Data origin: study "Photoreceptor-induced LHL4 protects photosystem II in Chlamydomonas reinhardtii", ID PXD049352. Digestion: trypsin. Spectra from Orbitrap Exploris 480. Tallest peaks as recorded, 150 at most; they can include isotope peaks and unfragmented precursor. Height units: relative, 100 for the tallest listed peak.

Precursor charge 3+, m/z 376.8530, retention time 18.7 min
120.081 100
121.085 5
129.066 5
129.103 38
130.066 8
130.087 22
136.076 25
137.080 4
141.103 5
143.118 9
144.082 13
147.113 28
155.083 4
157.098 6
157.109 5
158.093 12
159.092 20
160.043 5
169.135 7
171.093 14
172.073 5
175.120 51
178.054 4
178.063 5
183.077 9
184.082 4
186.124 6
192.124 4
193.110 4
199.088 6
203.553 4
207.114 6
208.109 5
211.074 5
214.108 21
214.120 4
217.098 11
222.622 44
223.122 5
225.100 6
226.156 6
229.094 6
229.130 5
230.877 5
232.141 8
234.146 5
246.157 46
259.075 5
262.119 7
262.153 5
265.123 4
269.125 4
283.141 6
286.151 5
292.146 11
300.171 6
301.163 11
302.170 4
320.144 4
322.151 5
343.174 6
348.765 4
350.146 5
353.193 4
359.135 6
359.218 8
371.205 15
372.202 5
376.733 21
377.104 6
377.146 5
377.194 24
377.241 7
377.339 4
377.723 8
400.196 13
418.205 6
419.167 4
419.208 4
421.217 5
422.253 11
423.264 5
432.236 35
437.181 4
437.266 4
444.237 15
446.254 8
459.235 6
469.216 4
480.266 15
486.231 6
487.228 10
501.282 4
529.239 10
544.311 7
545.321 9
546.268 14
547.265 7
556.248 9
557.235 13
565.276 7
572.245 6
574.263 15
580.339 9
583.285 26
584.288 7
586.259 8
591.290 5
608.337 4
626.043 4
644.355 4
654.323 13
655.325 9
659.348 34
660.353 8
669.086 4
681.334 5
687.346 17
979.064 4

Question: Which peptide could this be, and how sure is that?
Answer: FNGGVAPDHSK
Assignment confidence: 0.99

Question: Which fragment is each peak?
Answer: 120.08 [immonium F] | 121.09 [immonium F isotope] | 129.10 [y1-H2O] | 130.09 [y1-NH3] | 147.11 [y1] | 214.12 [internal GGV] | 229.09 [internal NGG] | 234.15 [y2] | 262.12 [b2] | 283.14 [y5-H2O^2+] | 292.15 [y5^2+] | 350.15 [internal PDH] | 353.19 [y3-H2O] | 359.14 [b4-NH3] | 371.21 [y3] | 437.18 [internal PDHS] | 486.23 [y4] | 529.24 [b6-NH3] | 546.27 [b6] | 565.28 [y5-H2O] | 583.29 [y5] | 584.29 [y5 isotope] | 654.32 [y6] | 655.33 [y6 isotope]

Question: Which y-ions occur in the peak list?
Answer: y1, y2, y3, y4, y5 and y6.

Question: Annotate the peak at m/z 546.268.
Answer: m/z 546.268 represents b6, namely the first 6 residues (FNGGVA), charge 1+.

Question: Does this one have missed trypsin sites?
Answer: None.

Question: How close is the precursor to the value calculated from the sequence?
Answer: The theoretical value, m/z 376.8526, yields a relative error of +1.1 ppm.